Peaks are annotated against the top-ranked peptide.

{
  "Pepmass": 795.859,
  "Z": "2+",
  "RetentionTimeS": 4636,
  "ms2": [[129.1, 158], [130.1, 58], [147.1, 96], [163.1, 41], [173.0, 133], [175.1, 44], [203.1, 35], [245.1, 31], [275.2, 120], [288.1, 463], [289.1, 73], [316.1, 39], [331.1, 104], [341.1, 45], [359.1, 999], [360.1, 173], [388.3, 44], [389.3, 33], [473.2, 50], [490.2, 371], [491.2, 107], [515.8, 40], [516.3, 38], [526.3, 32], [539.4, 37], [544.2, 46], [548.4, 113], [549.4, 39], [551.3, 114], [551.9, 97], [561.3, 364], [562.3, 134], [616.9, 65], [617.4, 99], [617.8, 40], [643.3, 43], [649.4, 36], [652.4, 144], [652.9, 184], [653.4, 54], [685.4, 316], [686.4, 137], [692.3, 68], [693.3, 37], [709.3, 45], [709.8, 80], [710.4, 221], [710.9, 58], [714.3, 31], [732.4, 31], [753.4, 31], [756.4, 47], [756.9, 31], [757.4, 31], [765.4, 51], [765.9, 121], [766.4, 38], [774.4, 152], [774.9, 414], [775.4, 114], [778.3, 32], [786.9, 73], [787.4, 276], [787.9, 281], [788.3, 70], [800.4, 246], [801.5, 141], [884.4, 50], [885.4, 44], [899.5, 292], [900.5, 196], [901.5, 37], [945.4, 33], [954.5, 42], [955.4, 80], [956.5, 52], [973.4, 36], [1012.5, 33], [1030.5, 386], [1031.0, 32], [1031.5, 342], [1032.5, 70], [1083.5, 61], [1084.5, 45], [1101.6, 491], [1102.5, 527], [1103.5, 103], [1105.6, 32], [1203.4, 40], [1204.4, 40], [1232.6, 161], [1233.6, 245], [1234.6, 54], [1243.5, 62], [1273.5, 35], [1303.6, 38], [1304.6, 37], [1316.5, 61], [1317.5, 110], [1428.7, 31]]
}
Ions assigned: y1 (147.1) | y2 (275.2) | y3 (388.3) | y4 (548.4) | y5 (685.4) | y6 (800.4) | y7 (899.5) | y8 (1030.5) | y8++ (515.8) | y9 (1101.6) | y9++ (551.3) | y10 (1232.6) | y10++ (616.9) | y11 (1303.6) | y11++ (652.4) | y12++ (709.8) | b1 (173.0) | b2 (288.1) | b3 (359.1) | b4 (490.2) | b5 (561.3) | b6 (692.3) | b10 (1203.4) | b11 (1316.5) | y1-H2O (129.1) | y8-H2O (1012.5) | y9-H2O (1083.5) | b3-H2O (341.1) | a3 (331.1) | parent-H2O++ (786.9) | b3 13C (360.1) | b4 13C (491.2) | y4 13C (549.4) | b5 13C (562.3) | y5 13C (686.4) | b6 13C (693.3) | y6 13C (801.5) | y7 13C (900.5) | y11 13C (1304.6)
Likeliest peptide: (carb)-EDAMAMVDHC(cam)LKK - 90%
Modified residues: carbamylation on the N-terminus and carbamidomethylation on C10; Molecular formula: C64H107N19O22S3; Theoretical neutral mass: 1589.7000 Da; Intensity explained: 56%; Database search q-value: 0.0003; Protein: Matrin-3 (MATR3, P43243); Location: 543-555; Precursor neutral mass: 1589.703 Da

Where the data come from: Sampled organism(s): Homo sapiens. Digest: trypsin. The fragmentation method was HCD, and the measurements were made on Orbitrap Fusion Lumos. Fragments were measured at unit resolution, so match them within 0.5 m/z.